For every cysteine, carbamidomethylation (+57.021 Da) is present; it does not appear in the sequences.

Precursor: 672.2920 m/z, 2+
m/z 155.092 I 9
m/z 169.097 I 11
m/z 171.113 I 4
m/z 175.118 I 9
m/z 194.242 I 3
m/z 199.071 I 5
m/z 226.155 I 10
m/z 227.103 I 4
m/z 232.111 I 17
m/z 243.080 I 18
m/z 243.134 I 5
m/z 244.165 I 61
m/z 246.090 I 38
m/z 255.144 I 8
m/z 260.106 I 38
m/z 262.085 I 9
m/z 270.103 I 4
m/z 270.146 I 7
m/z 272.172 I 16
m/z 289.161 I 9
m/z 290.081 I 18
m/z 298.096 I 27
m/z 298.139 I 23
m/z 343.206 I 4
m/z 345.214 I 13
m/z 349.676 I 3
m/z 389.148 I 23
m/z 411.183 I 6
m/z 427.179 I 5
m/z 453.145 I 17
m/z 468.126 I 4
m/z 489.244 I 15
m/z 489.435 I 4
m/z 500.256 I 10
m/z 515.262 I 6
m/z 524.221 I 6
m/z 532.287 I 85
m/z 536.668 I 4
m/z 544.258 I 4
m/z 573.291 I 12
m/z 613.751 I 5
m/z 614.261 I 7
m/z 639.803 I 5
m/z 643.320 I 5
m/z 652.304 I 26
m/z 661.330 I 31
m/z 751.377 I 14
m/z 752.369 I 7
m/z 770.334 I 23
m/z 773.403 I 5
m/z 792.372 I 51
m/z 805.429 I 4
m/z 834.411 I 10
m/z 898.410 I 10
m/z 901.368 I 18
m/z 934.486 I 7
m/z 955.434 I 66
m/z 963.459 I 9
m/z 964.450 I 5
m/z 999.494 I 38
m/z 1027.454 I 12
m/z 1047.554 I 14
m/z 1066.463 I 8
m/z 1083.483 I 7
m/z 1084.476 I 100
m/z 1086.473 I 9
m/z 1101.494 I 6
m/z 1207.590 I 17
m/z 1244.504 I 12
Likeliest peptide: VCEYMEPYPR - 99%
Formula: C59H86N14O18S2
Theoretical neutral mass: 1342.5686 Da
Bonds covered: 8 of 9
Protein: Uncharacterized protein aq_1324 (aq_1324, O67344)
Taxon: Aquifex aeolicus
Measured neutral mass: 1342.569 Da
Residues the ladder does not order: P7-Y8
Peak identities: y1 175.118; int. EP 227.103; a2 232.111; y2-17 255.144; b2 260.106; int. CE-28 262.085; y2 272.172; int. CE 290.081; b3 389.148; int. CEY 453.145; y4-17 515.262; y4 532.287; y9-18^2+ 613.751; y5-18 643.320; y5 661.330; y6 792.372; y7 955.434; y8-18 1066.463; y8 1084.476; y9 1244.504
Probable co-eluting peptide: HCIEMVMVTPK/2 at m/z 672.83, with y2 244.165; b2 298.096; y3 345.214; b3 411.183; b6 770.334; y7 805.429; b7 901.368; y9 1047.554; b9 1101.494; y10 1207.590

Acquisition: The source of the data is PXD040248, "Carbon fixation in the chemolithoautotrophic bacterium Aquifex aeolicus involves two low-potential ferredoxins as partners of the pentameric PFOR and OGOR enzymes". Species: Aquifex aeolicus. The sample: strain: VF5; material: cells; medium: SME mineral medium with thiosulfate under H2/CO2; time: late exponential phase; extract: total protein extract (5% SDS), S-Trap digestion. Protein digestion was performed with trypsin. Peptides were fragmented with HCD and the spectra were recorded on Q Exactive.